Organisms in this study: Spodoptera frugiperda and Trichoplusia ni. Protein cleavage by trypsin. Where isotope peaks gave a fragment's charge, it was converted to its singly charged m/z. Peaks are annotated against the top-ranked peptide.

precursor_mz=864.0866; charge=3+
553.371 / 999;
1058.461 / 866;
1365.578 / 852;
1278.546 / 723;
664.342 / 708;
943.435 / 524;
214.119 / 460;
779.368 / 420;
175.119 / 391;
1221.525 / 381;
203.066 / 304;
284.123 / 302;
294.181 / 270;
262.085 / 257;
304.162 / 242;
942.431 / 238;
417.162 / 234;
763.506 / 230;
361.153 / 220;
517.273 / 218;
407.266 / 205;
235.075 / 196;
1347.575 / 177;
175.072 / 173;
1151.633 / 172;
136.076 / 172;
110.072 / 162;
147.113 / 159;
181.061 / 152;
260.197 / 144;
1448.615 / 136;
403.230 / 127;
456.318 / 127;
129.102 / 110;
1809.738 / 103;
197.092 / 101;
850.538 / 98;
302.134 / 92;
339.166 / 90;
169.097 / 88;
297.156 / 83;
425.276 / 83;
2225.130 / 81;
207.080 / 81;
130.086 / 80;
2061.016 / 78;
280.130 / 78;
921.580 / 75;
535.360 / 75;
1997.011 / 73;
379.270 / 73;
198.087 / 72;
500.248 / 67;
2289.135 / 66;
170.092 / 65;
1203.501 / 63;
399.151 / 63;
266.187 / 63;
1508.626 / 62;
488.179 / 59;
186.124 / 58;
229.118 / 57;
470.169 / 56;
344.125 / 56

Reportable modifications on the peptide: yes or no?
Yes. On the peptide: oxidation on M11.

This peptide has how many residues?
Residue count: 24.

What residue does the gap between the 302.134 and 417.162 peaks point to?
The gap amounts to 115.028; the matching residue is aspartate (D) at residue mass 115.027.

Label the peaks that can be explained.
110.07 [H immonium] | 129.10 [y1-H2O] | 130.09 [y1-NH3] | 147.11 [y1] | 175.07 [a2] | 203.07 [b2] | 260.20 [y2] | 284.12 [b3-H2O] | 294.18 [int(PPV)] | 302.13 [b3] | 399.15 [b4-H2O] | 407.27 [int(LPPV)] | 417.16 [b4] | 456.32 [y4] | 553.37 [y5] | 763.51 [y7] | 850.54 [y8] | 921.58 [y9] | 1151.63 [y11] | 1203.50 [b11] | 1809.74 [b17-H2O] | 1997.01 [y19-CH4SO] | 2061.02 [y19] | 2225.13 [y21-CH4SO] | 2289.14 [y21]

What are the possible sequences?
DSVDLNSSHTM[Oxidation]HVDDASPLPPVIK (0.99)

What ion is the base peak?
The peak at m/z 553.371 belongs to y5, i.e. the last 5 residues (PPVIK), charge 1+.

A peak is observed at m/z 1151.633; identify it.
Ion y11 is the peak at m/z 1151.633: the last 11 residues (DDASPLPPVIK), charge 1+.